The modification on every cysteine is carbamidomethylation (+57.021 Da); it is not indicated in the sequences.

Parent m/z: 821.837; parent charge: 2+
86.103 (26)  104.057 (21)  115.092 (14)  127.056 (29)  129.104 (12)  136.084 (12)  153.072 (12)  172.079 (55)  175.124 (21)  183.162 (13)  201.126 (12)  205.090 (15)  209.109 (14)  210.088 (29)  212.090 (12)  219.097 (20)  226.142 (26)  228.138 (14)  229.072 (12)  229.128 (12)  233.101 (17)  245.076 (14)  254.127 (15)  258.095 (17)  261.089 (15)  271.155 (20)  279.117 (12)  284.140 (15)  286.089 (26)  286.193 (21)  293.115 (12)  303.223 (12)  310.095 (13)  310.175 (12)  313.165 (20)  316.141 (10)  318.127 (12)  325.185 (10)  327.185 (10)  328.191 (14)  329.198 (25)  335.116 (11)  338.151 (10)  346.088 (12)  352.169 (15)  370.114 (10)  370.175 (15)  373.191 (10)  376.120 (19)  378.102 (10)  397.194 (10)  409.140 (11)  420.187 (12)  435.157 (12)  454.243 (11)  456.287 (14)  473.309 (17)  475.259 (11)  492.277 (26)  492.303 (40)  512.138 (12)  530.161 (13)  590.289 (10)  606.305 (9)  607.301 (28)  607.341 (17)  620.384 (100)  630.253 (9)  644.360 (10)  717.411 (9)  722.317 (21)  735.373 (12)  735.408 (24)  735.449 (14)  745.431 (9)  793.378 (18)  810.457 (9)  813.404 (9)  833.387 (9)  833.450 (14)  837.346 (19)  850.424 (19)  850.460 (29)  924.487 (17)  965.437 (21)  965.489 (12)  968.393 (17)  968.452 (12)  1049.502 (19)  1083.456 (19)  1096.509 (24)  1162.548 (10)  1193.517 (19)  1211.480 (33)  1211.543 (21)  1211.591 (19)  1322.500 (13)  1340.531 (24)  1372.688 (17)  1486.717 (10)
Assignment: unknown
Observed mass: 1641.659 Da

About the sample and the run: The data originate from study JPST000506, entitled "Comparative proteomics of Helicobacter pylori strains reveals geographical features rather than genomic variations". Sample details: organism: Helicobacter pylori. The protease here was trypsin.